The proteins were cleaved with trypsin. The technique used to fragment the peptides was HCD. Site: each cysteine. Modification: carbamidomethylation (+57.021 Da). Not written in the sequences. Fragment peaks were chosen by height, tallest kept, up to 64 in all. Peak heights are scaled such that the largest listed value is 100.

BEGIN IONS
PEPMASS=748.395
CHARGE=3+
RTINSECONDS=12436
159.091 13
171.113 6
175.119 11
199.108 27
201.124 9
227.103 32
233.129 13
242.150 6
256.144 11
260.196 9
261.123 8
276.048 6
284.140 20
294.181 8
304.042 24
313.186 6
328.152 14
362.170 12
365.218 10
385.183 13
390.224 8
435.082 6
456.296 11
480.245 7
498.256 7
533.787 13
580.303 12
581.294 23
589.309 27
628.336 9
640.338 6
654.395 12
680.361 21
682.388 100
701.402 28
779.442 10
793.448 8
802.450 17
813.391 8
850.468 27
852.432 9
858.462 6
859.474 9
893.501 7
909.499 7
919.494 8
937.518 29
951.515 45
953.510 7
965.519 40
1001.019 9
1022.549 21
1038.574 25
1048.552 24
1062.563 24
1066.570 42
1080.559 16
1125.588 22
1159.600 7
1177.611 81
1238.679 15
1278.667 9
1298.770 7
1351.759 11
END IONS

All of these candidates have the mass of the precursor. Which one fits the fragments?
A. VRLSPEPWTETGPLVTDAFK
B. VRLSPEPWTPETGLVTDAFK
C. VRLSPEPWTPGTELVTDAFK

Candidate B, VRLSPEPWTPETGLVTDAFK.

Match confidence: 99%
Fragment ions: 682.39 (b6); 1177.61 (y11); 951.52 (y9); 1066.57 (b9); 965.52 (b8); 227.10 (internal PE); 850.47 (y8); 199.11 (internal TP); 589.31 (y11²⁺); 1038.57 (a9); 1048.55 (b9-H2O); 581.29 (y5); 680.36 (y6); 284.14 (internal PW); 1080.56 (y10); 328.15 (internal TPE); 159.09 (immonium W); 533.79 (b9²⁺); 580.30 (y11-H2O²⁺); 654.40 (a6); 256.14 (internal PW-CO); 456.30 (b4); 365.22 (y3); 779.44 (b7); 1278.67 (y12); 201.12 (internal LS); 294.18 (y2); 793.45 (y7); 390.22 (b7²⁺); 498.26 (internal PETGL); 480.25 (y4); 1159.60 (y11-H2O); 171.11 (internal GL)